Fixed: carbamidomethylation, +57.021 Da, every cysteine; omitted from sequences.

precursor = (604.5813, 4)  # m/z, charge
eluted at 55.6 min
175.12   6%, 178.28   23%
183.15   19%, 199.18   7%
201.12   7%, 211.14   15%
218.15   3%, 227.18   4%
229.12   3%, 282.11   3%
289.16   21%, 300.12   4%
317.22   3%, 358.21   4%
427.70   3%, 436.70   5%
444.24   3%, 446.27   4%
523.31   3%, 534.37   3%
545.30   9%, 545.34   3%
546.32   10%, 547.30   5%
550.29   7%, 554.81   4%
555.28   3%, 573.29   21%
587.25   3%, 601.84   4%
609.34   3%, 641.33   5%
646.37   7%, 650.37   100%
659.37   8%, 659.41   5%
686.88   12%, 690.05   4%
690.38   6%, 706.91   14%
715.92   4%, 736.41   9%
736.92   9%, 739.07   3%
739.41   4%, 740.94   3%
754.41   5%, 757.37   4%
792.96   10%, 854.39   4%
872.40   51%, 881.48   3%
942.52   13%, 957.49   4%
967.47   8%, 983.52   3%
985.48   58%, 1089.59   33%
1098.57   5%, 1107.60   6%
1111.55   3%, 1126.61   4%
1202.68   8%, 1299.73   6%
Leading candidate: KLSDEPSDIIPLFETAITQVAK [99%]
Theoretical neutral mass: 2414.2945 Da; Error: +0.7 ppm; Intensity explained: 73%; Bond coverage: 11 of 21; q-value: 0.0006; Protein: Minichromosome maintenance protein 5 (MCM5, P29496); Residues: 78-99; Observed mass: 2414.296 Da; Order not shown by the fragments: K1-D4, P6-S7, P11-L12, F13-A16, T18-Q19, A21-K22
Peak identities: 183.15 int. IP-CO, 199.18 int. II-CO, 201.12 y2-NH3, 211.14 int. IP, 218.15 y2, 227.18 int. II, 229.12 int. DI, 282.11 int. PSD-H2O, 300.12 int. PSD, 317.22 y3, 358.21 int. PLF, 427.70 b8-H2O 2+, 436.70 b8 2+, 444.24 b4, 545.30 y10-H2O 2+, 546.32 y5, 555.28 b5-H2O, 573.29 b5, 601.84 y11-H2O 2+, 650.37 y12-H2O 2+, 659.37 y12 2+, 659.41 y6, 706.91 y13-H2O 2+, 715.92 y13 2+, 757.37 b7, 854.39 b8-H2O, 872.40 b8, 942.52 y9-H2O, 957.49 a9, 967.47 b9-H2O, 985.48 b9, 1089.59 y10-H2O, 1098.57 b10, 1107.60 y10, 1202.68 y11-H2O, 1299.73 y12-H2O

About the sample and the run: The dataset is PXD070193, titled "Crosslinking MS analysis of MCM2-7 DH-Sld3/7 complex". The specimen is from Saccharomyces cerevisiae. Sample conditions: run type: fraction series; material: purified MCM2-7 double hexamer-Sld3/Sld7 protein complex; treatment: BS3 crosslinking; dose: 5 mM BS3; extract: tryptic peptides, size exclusion enriched crosslinked peptides; fraction: SEC fraction 7. The sample was digested using trypsin. Recorded on Orbitrap Fusion Lumos.